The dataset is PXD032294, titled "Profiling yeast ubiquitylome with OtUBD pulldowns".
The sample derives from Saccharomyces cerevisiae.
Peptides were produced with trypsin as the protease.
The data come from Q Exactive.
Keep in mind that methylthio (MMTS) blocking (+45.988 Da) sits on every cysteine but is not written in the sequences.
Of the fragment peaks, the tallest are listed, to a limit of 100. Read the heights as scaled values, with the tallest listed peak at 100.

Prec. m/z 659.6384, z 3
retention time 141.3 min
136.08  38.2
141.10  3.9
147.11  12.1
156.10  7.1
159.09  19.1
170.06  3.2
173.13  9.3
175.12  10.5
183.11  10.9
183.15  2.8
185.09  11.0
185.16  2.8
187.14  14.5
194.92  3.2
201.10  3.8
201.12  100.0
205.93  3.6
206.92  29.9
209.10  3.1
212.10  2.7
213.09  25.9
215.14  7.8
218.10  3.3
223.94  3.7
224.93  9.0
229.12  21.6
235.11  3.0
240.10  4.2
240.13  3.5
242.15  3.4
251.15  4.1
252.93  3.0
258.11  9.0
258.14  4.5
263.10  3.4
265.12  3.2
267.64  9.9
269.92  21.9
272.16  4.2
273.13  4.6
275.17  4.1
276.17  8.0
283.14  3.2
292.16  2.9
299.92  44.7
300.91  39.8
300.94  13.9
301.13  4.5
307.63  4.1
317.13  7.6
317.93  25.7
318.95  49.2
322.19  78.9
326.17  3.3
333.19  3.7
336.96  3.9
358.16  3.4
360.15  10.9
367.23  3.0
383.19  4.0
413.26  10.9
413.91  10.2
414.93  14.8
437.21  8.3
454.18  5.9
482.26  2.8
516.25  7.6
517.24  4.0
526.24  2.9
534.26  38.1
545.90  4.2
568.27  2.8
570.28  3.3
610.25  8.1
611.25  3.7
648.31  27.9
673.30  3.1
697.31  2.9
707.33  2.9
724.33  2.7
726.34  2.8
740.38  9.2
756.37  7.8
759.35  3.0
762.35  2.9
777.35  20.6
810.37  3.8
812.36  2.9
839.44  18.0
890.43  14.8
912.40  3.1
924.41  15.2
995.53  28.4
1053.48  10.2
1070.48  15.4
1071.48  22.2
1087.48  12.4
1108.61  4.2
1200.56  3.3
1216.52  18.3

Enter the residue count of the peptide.
It has 15 residues.

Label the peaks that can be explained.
{"y1 +R": 175.12, "y2 +F": 322.19, "y3 +D": 437.21, "y4 +P": 534.26, "y4++": 267.64, "y5 +N": 648.31, "y6 +E": 777.35, "y7 +F": 924.41, "y8 +Y": 1087.48, "y9 +E": 1216.52, "y12++ +QFK": 810.37, "b2 +DI": 229.12, "b3 +E": 358.16, "b7": 890.43, "b8 +Y": 1053.48, "b9 +F": 1200.56, "y4-H2O": 516.25, "y4-NH3": 517.24, "y6-H2O": 759.35, "a2": 201.12, "int. PD-CO": 185.09, "int. NP": 212.10, "int. PD": 213.09, "int. DF-CO": 235.11, "int. EQ-H2O": 240.10, "int. KE-H2O": 240.13, "int. EQ": 258.11, "int. KE": 258.14, "int. DF": 263.10, "int. FK": 276.17, "int. PDF": 360.15, "int. FKEY": 568.27, "imm. Y": 136.08}

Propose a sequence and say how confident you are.
DIEQFKEYFENPDFR
How sure: 0.99